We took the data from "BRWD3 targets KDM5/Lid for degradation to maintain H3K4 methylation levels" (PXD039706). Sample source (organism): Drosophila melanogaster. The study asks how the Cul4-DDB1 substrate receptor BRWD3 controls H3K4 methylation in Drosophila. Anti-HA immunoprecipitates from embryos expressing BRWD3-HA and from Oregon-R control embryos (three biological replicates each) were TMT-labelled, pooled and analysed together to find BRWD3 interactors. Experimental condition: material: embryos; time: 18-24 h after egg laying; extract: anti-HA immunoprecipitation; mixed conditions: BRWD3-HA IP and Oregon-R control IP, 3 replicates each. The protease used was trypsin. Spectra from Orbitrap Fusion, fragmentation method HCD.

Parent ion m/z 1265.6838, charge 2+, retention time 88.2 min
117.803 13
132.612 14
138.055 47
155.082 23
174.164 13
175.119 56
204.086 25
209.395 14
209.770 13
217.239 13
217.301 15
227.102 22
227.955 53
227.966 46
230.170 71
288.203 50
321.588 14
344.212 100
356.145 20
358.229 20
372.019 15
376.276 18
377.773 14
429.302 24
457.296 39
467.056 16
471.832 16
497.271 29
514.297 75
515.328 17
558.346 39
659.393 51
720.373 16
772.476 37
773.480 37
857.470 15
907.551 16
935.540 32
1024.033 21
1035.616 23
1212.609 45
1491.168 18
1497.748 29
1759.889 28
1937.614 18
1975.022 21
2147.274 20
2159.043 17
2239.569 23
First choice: [TMT6plex]-NITTLYVGNLPEEITEPELR [0.99]
Monoisotopic mass: 2529.3529 Da | Intensity explained: 54% | Backbone bonds with an ion: 12 of 19 | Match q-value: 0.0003 | Protein: Pre-mRNA-splicing factor RBM22 (Dmel\CG14641, Q95RB1) | Precursor neutral mass: 2529.353 Da | Residues the ladder does not order: V7-G8, N9-L10, P11-E13, I14-E16, P17-E18
Identified fragments: 175.119 [y1+ +R]; 288.203 [y2+ +L]; 514.297 [y4+ +PE]; 857.470 [y7+ +ITE]; 1212.609 [y10+ +PEE]; 720.373 [y12++ +NL]; 344.212 [b1+ +[TMT6plex]-N]; 457.296 [b2+ +I]; 558.346 [b3+ +T]; 659.393 [b4+ +T]; 772.476 [b5+ +L]; 935.540 [b6+ +Y]; 497.271 [y4-NH3+]; 429.302 [a2+]; 227.102 [internal PE]; 356.145 [internal PEE]; 230.170 [intact tag]; 773.480 [b5+ isotope]